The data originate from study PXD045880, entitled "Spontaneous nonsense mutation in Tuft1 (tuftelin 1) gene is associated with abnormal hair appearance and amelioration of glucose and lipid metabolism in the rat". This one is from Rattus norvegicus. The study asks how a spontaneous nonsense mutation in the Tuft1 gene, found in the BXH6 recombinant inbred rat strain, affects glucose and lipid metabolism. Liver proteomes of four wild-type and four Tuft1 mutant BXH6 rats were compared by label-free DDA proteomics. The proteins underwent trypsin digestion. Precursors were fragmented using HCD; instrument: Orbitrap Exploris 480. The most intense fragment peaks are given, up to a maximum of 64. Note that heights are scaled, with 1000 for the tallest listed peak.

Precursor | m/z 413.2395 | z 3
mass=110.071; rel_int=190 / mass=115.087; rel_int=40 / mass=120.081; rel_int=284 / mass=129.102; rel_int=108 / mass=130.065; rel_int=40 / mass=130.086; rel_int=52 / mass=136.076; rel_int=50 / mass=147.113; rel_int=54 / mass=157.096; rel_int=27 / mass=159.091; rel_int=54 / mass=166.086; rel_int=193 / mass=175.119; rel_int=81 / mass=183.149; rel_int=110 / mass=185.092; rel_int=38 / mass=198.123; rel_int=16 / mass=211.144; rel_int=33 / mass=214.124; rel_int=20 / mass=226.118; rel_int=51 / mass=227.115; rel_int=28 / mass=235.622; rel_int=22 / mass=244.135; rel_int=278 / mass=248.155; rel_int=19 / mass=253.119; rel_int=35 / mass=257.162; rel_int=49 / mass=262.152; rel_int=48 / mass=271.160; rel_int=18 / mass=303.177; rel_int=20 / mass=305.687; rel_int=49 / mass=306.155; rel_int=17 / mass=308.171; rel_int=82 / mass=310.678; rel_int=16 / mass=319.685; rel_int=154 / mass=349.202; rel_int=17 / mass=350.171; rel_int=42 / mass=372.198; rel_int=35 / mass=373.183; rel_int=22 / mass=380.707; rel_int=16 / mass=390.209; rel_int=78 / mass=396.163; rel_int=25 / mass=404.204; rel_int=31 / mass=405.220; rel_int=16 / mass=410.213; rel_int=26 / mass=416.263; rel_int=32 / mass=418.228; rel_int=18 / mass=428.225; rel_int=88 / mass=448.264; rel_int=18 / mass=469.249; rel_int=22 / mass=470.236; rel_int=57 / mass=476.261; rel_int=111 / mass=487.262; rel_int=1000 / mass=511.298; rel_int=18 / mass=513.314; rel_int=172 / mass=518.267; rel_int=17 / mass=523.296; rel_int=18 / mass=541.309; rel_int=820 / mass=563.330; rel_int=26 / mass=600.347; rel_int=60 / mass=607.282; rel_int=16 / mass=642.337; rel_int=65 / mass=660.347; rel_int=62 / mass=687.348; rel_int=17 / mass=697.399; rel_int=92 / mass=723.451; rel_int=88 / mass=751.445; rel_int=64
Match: SRPSLPLPQSR (prob. 0.99)
Modified residues: none
Molecular formula: C53H92N18O16
Theoretical neutral mass: 1236.6939 Da
Intensity explained: 65%
Bonds covered: 7 of 10
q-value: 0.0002
Precursor neutral mass: 1236.697 Da
Residues whose order the peaks leave open: S1-S4
Assigned peaks: 157.10 internal-PS-CO, 175.12 y1, 183.15 internal-LP-CO, 185.09 internal-PS, 198.12 internal-PQ-CO, 211.14 internal-LP, 226.12 internal-PQ, 227.12 b2-NH3, 235.62 y4-NH3²⁺, 244.14 y4²⁺, 262.15 y2, 271.16 b5²⁺, 310.68 b6-H2O²⁺, 319.69 b6²⁺, 349.20 y6²⁺, 372.20 y3-H2O, 373.18 y3-NH3, 390.21 y3, 410.21 b4-H2O, 428.23 b4, 469.25 y4-H2O, 470.24 y4-NH3, 487.26 y4, 513.31 a5, 523.30 b5-H2O, 541.31 b5, 600.35 y5, 697.40 y6, 723.45 a7, 751.45 b7